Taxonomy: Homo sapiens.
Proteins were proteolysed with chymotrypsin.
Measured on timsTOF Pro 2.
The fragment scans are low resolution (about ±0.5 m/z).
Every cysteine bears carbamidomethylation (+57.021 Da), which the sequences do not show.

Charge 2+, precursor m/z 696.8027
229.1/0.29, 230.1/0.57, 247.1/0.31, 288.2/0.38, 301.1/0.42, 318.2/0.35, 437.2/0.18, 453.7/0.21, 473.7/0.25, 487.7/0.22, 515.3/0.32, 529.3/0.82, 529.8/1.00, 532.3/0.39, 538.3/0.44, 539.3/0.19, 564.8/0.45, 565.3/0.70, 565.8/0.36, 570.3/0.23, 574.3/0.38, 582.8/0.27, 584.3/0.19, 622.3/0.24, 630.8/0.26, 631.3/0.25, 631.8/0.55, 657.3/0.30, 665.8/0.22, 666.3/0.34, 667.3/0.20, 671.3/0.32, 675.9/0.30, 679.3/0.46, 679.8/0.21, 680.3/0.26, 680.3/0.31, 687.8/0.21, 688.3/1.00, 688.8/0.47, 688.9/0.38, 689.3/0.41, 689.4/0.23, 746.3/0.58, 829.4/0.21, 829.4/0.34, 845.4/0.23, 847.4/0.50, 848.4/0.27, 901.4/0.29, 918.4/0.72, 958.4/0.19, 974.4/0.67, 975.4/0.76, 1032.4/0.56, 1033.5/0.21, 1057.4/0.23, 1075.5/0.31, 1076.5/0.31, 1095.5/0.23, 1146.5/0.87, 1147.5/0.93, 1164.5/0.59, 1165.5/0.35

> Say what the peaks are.
1146.5 b(10); 974.4 b(8); 1164.5 y(10); 318.2 y(3); 1165.5 y(10) isotope; 1075.5 b(9); 247.1 y(2); 229.1 b(2); 582.8 y(10)++; 630.8 b(11)++ or y(11)-H2O++; 1057.4 b(9)-H2O; 845.4 b(7); 487.7 b(8)++; 687.8 p-H2O++; 584.3 b(5)-NH3; 437.2 b(4)-NH3

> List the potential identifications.
1. NNPKFDEETANN [0.99]

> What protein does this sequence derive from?
Tropomodulin-2 (TMOD2, Q9NZR1), residues 145 to 156.

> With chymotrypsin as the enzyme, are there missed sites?
Missed sites: 1, after F5.

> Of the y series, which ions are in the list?
y2, y3 and y10.